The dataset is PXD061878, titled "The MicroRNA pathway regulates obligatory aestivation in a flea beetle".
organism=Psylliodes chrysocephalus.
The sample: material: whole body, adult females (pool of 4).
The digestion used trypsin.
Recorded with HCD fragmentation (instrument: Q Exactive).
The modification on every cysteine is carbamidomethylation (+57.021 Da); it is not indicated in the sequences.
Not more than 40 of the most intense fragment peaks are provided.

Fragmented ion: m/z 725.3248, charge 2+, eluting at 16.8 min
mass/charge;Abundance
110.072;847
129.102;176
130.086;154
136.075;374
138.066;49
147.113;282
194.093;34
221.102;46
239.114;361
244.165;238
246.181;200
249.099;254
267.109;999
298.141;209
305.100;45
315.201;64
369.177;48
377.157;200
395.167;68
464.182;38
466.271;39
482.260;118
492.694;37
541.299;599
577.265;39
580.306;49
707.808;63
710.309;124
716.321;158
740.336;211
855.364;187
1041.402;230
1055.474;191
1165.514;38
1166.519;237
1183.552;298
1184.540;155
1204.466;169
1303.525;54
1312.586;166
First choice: HEQSIDCGGGYVK
P(correct): 99%
Runners-up: none
Modified residues: only the fixed ones; Molecular formula: C60H92N18O22S; Calculated mass: 1448.6354 Da; Precursor error: -0.3 ppm; Backbone bonds with an ion: 11 of 12; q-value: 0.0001; Taxon: Psylliodes chrysocephalus; Order not shown by the fragments: S4-I5
Peak annotations:
147.113 y(1) +K
246.181 y(2) +V
466.271 y(4) +GY
580.306 y(6) +GG
740.336 y(7) +C
855.364 y(8) +D
1055.474 y(10) +SI
1183.552 y(11) +Q
1312.586 y(12) +E
267.109 b(2) +HE
395.167 b(3) +Q
710.309 b(6) +SID
464.182 b(8)++ +CG
492.694 b(9)++ +G
1041.402 b(10) +G
1204.466 b(11) +Y
1303.525 b(12) +V
129.102 y(1)-H2O
130.086 y(1)-NH3
1165.514 y(11)-H2O
1166.519 y(11)-NH3
249.099 b(2)-H2O
377.157 b(3)-H2O
577.265 b(5)-H2O
239.114 a(2)
716.321 precursor-H2O++
110.072 Imm-H
136.075 Imm-Y